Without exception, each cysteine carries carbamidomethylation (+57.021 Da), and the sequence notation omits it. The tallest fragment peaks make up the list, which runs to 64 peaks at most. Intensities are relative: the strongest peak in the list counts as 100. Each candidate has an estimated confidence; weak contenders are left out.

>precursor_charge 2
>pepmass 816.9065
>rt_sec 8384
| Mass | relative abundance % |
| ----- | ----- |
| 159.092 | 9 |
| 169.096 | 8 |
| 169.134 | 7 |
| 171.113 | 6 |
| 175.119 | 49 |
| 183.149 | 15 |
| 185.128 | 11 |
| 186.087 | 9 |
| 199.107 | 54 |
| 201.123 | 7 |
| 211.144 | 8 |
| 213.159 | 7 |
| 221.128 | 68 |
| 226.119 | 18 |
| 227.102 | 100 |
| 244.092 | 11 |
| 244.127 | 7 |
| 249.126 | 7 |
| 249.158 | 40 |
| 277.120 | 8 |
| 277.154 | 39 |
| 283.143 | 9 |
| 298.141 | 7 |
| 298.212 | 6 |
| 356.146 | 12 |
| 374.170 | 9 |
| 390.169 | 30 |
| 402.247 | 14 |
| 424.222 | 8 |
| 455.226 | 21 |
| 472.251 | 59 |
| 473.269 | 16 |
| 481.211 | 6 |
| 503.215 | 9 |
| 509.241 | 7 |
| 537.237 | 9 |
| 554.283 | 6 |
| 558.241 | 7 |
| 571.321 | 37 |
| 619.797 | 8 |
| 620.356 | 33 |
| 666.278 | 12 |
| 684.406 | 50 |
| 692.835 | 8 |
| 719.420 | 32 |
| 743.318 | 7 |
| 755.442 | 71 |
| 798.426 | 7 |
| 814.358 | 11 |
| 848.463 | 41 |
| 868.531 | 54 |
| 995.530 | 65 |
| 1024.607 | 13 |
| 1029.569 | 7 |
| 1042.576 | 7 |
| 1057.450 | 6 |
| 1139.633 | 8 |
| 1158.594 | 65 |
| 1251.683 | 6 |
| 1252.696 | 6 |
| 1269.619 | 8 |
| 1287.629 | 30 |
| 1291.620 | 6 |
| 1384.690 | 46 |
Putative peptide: TFPEYFEVFAGVAR - 99%
PTMs: none
Theoretical neutral mass: 1631.7984 Da
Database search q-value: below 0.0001
Organism: Cupriavidus metallidurans
Measured neutral mass: 1631.798 Da
Order taken from the database: T1-F2, F9-A10, G11-A13
Matched peaks: [(175.12, "y1"), (221.13, "a2"), (249.13, "b2"), (374.17, "internal-FPE"), (390.17, "internal-PEY"), (402.25, "y4"), (537.24, "internal-FPEY"), (620.36, "y6"), (666.28, "internal-PEYFE"), (719.42, "y7"), (848.46, "y8"), (995.53, "y9"), (1158.59, "y10"), (1269.62, "y11-18"), (1287.63, "y11"), (1384.69, "y12")]
Likely also present: IYFPEETTANAADGVLALVPAER [z=3] - b2 277.15, b3 424.22, y4 472.25, y5 571.32, y6 684.41, y7 755.44, y8 868.53

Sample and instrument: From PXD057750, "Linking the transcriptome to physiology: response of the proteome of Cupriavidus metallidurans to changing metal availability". Species sampled: Cupriavidus metallidurans CH34. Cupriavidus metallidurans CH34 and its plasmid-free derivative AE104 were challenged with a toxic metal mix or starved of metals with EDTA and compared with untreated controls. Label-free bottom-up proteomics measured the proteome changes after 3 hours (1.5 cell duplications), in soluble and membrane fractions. Recorded for this sample: medium: Tris-buffered mineral salt medium with sodium gluconate. Cleavage enzyme: trypsin. Run on Orbitrap Exploris 480, fragmented with HCD.